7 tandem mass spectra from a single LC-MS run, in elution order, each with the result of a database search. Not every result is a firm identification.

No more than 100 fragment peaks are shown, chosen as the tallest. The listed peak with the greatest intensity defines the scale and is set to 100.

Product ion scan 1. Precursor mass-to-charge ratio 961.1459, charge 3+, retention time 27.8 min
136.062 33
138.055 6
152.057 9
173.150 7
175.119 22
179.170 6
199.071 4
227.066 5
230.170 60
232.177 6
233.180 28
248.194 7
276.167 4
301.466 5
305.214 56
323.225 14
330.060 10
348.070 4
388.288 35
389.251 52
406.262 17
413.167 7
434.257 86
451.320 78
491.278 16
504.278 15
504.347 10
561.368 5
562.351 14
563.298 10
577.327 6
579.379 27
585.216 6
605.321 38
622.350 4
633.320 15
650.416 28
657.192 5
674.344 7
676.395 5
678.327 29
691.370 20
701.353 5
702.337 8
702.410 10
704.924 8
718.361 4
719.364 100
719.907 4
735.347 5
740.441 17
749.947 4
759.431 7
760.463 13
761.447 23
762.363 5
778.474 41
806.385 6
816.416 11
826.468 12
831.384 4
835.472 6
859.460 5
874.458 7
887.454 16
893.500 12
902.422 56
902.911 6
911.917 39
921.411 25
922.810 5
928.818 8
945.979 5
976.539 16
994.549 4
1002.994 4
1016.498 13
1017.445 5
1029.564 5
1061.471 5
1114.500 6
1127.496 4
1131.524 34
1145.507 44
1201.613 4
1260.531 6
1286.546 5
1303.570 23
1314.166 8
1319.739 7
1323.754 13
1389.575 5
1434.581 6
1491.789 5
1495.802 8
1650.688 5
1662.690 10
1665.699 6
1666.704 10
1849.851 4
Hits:
- [TMTpro]-DANNPAEN[Deamidated]GDAK[TMTpro]T[Phospho]DQAQK[TMTpro] picked at isotope +1	90%
Calculated mass: 2879.4120 Da; Share of listed intensity explained: 43%; Observed mass: 2880.416 Da (M+1 peak)
Assigned peaks:
- y1, 451.320
- y2, 579.379
- y3, 650.416
- y4, 778.474
- y5, 893.500
- b2, 491.278
- b3, 605.321
- b4, 719.364
- b5, 816.416
- b6, 887.454
- b7, 1016.498
- b8, 1131.524
- b10, 1303.570
- y2-H2O, 561.368
- y2-NH3, 562.351
- y4-H2O, 760.463
- y4-NH3, 761.447
- y6-H3PO4, 976.539
- y7-H3PO4++, 704.924
- y8-H3PO4++, 740.441
- y10-H3PO4++, 826.468
- b4-H2O, 701.353
- b4-NH3, 702.337
- b8-NH3, 1114.500
- b10-NH3, 1286.546
- b14-H3PO4++, 1002.994
- a3, 577.327
- a4, 691.370
- a6, 859.460
- PAEN[Deamidated] internal, 413.167
- PAEN[Deamidated]GD internal, 585.216
- GDAK[TMTpro] internal, 676.395
- whole tag, 305.214

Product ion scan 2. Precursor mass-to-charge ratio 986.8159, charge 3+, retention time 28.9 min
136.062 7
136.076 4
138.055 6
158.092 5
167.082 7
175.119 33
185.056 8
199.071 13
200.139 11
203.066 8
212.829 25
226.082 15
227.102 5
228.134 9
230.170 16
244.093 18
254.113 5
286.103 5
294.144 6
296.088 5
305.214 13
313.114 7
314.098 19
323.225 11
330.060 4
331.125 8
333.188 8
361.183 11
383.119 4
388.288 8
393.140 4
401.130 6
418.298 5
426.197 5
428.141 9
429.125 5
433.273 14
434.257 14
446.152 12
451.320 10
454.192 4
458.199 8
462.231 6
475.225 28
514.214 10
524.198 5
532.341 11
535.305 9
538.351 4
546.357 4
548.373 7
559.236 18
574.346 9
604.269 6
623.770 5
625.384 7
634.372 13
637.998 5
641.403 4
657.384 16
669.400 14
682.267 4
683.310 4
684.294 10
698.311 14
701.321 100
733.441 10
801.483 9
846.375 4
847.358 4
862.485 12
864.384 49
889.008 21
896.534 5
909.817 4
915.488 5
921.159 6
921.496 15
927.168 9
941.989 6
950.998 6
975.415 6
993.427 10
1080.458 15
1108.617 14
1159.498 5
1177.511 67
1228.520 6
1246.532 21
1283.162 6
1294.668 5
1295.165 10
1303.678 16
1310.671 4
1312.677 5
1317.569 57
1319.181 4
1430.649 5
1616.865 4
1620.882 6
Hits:
- [TMTpro]-ETVVESQSSQS[Phospho]PS[Phospho]PK[TMTpro]RESAR picked at isotope +1	35%
- [TMTpro]-ETVVES[Phospho]QSSQSPS[Phospho]PK[TMTpro]RESAR picked at isotope +1	25%
- [TMTpro]-ETVVESQS[Phospho]SQSPS[Phospho]PK[TMTpro]RESAR picked at isotope +1	10%
- [TMTpro]-ETVVESQSS[Phospho]QSPS[Phospho]PK[TMTpro]RESAR picked at isotope +1	10%
- something else	20%
Same sequence; the site is what is uncertain.
Observed mass: 2957.426 Da (M+1 peak)
Assigned peaks (best match):
- y1, 175.119
- y3, 333.188
- y4, 462.231
- y7++, 574.346
- b1, 434.257
- b2, 535.305
- b3, 634.372
- b4, 733.441
- b5, 862.485
- y1-NH3, 158.092
- y9-H3PO4++, 657.384
- whole tag, 305.214

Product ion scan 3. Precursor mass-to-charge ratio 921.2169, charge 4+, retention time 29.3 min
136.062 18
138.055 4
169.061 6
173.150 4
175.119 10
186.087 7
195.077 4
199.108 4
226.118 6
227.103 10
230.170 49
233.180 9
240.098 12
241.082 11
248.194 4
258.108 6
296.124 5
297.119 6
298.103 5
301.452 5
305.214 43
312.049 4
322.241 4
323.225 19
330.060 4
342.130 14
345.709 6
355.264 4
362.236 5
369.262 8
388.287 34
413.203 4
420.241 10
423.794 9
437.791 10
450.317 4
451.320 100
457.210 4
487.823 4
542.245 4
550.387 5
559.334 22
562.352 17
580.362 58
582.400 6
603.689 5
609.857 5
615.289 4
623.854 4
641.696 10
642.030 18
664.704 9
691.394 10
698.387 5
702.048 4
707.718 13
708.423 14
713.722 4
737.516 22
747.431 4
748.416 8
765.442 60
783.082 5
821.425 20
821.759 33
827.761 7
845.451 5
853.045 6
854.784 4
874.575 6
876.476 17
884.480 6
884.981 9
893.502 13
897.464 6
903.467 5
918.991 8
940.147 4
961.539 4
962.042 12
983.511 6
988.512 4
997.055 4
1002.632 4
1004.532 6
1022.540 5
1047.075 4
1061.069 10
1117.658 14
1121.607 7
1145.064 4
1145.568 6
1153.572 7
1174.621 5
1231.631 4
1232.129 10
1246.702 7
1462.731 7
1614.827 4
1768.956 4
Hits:
- [TMTpro]-K[TMTpro]HQDEK[TMTpro]EDS[Phospho]EPEDVEQGQEK[TMTpro] picked at isotope +1	99%
Calculated mass: 3679.8361 Da; Share of listed intensity explained: 55%; Observed mass: 3680.838 Da (M+1 peak)
Assigned peaks:
- y1, 451.320
- y2, 580.362
- y3, 708.423
- y4, 765.442
- y5, 893.502
- y6, 1022.540
- y7, 1121.607
- y10, 1462.731
- b1, 737.516
- b1++, 369.262
- b2, 874.575
- b2++, 437.791
- b3, 1002.632
- b4, 1117.658
- b4++, 559.334
- b5, 1246.702
- b5++, 623.854
- b8++, 962.042
- b8+++, 641.696
- y2-H2O, 562.352
- y3-NH3, 691.394
- y3-H2O++, 345.709
- y4-H2O, 747.431
- y4-NH3, 748.416
- y5-NH3, 876.476
- y6-H2O, 1004.532
- b10-H3PO4++, 1061.069
- b13-H3PO4++, 1231.631
- QG internal, 186.087
- EP-CO internal, 199.108
- EP internal, 227.103
- EQ-H2O internal, 240.098
- EQ internal, 258.108
- PED internal, 342.130
- whole tag, 305.214
- b8+++ isotope, 642.030
- b13-H3PO4++ isotope, 1232.129

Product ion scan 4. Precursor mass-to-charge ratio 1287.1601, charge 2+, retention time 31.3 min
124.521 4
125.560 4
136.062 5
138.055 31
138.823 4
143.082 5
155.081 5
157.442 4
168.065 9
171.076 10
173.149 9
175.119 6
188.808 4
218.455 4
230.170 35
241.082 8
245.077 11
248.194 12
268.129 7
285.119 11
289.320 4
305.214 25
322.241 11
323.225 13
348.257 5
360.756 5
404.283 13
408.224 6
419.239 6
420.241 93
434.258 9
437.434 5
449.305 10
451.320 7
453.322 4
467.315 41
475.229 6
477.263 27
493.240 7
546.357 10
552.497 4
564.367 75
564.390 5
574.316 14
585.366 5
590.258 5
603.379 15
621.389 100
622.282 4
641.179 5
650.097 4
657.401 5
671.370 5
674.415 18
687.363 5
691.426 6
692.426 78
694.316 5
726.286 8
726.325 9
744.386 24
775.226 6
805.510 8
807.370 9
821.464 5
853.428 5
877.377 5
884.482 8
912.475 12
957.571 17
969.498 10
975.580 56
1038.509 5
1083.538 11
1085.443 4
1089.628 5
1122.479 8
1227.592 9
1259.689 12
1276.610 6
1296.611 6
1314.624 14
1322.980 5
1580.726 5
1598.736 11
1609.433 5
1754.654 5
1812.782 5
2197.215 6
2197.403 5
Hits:
- [TMTpro]-DGPP[Oxidation]GPAGNSGSP[Oxidation]GNP[Oxidation]GIAGP[Oxidation]K[TMTpro]	75%
- something else	25%
Observed mass: 2572.306 Da
Assigned peaks:
- y1, 451.320
- y2, 564.367
- y3, 621.389
- y4, 692.426
- y5, 805.510
- y7, 975.580
- y8, 1089.628
- y10, 1259.689
- b1, 420.241
- b2, 477.263
- b3, 574.316
- b4, 687.363
- b5, 744.386
- b7, 912.475
- b8, 969.498
- b9, 1083.538
- b11, 1227.592
- b12, 1314.624
- b15, 1598.736
- y2-H2O, 546.357
- y3-H2O, 603.379
- y4-H2O, 674.415
- b12-H2O, 1296.611
- b15-H2O, 1580.726
- a7, 884.482
- P[Oxidation]G-CO internal, 143.082
- GP internal, 155.081
- P[Oxidation]G internal, 171.076
- GPP[Oxidation] internal, 268.129
- P[Oxidation]GN internal, 285.119
- PP[Oxidation]GPAG internal, 493.240
- whole tag, 305.214

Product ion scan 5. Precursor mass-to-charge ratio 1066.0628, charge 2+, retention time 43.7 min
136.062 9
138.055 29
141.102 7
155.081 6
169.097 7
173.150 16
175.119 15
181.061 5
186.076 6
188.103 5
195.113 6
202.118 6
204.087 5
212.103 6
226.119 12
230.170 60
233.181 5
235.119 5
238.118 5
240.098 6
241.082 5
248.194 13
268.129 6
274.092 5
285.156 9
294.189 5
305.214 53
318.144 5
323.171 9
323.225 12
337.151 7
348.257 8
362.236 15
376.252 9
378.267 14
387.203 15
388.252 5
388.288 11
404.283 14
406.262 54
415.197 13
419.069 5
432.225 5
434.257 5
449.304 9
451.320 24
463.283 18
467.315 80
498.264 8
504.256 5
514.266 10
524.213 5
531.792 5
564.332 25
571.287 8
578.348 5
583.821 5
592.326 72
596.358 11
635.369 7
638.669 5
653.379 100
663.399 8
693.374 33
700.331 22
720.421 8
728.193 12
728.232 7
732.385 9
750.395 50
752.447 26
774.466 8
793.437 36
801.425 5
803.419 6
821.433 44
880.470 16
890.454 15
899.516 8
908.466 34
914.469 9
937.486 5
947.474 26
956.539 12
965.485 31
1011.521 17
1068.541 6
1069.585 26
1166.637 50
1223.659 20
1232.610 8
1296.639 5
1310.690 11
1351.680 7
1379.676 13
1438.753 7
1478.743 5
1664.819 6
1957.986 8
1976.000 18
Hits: unknown
Observed mass: 2130.111 Da

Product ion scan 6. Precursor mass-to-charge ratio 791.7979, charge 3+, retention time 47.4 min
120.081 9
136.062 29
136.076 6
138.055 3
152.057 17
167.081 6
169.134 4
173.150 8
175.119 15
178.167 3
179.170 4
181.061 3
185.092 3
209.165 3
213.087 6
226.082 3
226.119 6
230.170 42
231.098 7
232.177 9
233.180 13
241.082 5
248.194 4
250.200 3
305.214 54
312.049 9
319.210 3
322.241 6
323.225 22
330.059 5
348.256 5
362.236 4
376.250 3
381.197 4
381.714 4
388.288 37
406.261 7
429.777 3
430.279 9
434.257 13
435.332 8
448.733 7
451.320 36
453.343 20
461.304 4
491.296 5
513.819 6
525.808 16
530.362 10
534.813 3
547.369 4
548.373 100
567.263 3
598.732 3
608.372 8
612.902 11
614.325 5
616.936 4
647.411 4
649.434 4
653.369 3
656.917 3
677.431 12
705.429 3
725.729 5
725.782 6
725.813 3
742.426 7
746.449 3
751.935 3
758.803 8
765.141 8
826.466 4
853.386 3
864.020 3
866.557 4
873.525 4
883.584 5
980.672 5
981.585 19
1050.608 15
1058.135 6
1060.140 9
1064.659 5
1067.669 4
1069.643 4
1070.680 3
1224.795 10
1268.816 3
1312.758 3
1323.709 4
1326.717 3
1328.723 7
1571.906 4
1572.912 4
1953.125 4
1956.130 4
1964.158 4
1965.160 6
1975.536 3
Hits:
- [TMTpro]-EK[TMTpro]DS[Phospho]PFK[TMTpro]PK[TMTpro] picked at isotope +1	99%
Calculated mass: 2371.3659 Da; Share of listed intensity explained: 39%; Observed mass: 2372.372 Da (M+1 peak)
Assigned peaks:
- y1, 451.320
- y2, 548.373
- y3, 980.672
- y5, 1224.795
- y5++, 612.902
- b1, 434.257
- b2, 866.557
- b3, 981.585
- b3++, 491.296
- y2-H2O, 530.362
- y6-H3PO4++, 647.411
- b4-H3PO4, 1050.608
- b4-H3PO4++, 525.808
- b7-H3PO4++, 864.020
- a1, 406.261
- p-H3PO4+++, 758.803
- PFK[TMTpro] internal, 677.431
- immonium F, 120.081
- whole tag, 305.214

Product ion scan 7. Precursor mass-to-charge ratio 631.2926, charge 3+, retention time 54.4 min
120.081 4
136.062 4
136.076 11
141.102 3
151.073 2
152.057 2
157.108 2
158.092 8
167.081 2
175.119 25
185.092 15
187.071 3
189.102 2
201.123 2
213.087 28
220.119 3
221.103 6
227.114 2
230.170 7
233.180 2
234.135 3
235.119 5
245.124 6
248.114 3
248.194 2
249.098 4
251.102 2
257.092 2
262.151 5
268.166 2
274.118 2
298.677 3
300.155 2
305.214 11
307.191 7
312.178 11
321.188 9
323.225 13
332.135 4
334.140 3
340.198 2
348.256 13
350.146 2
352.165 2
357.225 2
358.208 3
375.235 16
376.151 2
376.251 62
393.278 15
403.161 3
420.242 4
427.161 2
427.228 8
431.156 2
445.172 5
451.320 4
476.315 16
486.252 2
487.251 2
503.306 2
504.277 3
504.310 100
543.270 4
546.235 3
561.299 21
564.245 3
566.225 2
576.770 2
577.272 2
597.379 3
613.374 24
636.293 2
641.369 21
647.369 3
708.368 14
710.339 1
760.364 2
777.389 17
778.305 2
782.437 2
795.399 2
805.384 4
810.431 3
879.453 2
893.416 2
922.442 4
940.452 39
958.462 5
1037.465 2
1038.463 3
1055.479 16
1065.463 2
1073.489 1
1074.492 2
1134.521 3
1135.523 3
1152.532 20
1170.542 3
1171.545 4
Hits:
- [TMTpro]-AQHPDYS[Phospho]FGELSR picked at isotope +1	90%
Calculated mass: 1889.8634 Da; Share of listed intensity explained: 73%; Observed mass: 1890.856 Da (M+1 peak)
Assigned peaks:
- y1, 175.119
- y2, 262.151
- y3, 375.235
- y4, 504.277
- y5, 561.299
- y6, 708.368
- b1, 376.251
- b2, 504.310
- b3, 641.369
- b3++, 321.188
- b5++, 427.228
- y1-H2O, 157.108
- y1-NH3, 158.092
- y2-NH3, 245.124
- y3-H2O, 357.225
- y3-NH3, 358.208
- y4-NH3, 487.251
- y7-H3PO4, 777.389
- y8-H3PO4, 940.452
- y9-H3PO4, 1055.479
- y10-H3PO4, 1152.532
- y10-H3PO4++, 576.770
- b7-H3PO4++, 543.270
- a1, 348.256
- a2, 476.315
- a3, 613.374
- PD-CO internal, 185.092
- GE internal, 187.071
- LS internal, 201.123
- PD internal, 213.087
- HP internal, 235.119
- GEL internal, 300.155
- FGE internal, 334.140
- HPD internal, 350.146
- PDY internal, 376.151
- immonium F, 120.081
- immonium Y, 136.076
- whole tag, 305.214
- y10-H3PO4++ isotope, 577.272

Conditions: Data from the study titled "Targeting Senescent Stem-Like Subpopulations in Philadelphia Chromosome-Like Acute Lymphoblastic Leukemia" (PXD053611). Species of origin: Mus musculus. The sample: run type: fraction series; material: leukemia cells from xenograft; health: CRLF2-rearranged Ph-like B-cell acute lymphoblastic leukemia; treatment: ruxolitinib in vivo; extract: TiO2 phosphopeptide enrichment; mixed channels: ruxolitinib 0, 3, 7, 28, 56 days in two xenograft models; fraction: 2. Digestion protease: trypsin. Peptides were fragmented with HCD and the spectra were recorded on Q Exactive HF.